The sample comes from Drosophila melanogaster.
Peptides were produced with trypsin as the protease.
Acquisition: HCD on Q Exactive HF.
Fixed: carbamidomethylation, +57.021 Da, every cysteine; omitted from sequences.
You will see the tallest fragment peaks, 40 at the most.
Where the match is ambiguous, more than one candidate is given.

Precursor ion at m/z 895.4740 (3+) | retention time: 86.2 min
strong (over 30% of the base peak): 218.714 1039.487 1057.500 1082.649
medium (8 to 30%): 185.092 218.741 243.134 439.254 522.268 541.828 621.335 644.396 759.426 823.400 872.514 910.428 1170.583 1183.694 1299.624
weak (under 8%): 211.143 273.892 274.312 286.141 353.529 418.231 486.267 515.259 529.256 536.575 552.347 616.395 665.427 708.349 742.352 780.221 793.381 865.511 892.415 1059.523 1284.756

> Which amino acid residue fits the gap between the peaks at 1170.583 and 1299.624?
Gap: 129.041 | Match: glutamate (E) | Residue mass: 129.043

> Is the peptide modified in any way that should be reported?
None.

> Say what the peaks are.
211.143,PL internal
243.134,LE internal
418.231,y4
439.254,PLLD internal
522.268,b5
529.256,b10++
541.828,y10++
621.335,b6
644.396,y6
665.427,PLLDLI internal
742.352,b14-H2O++
759.426,y7
823.400,b8
872.514,y8
892.415,b9-H2O
910.428,b9
1039.487,b10-H2O
1057.500,b10
1082.649,y10
1170.583,b11
1183.694,y11
1284.756,y12
1299.624,b12

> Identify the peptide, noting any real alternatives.
* AVVDHVSDSFLETTTPLLDLIEAAK 99%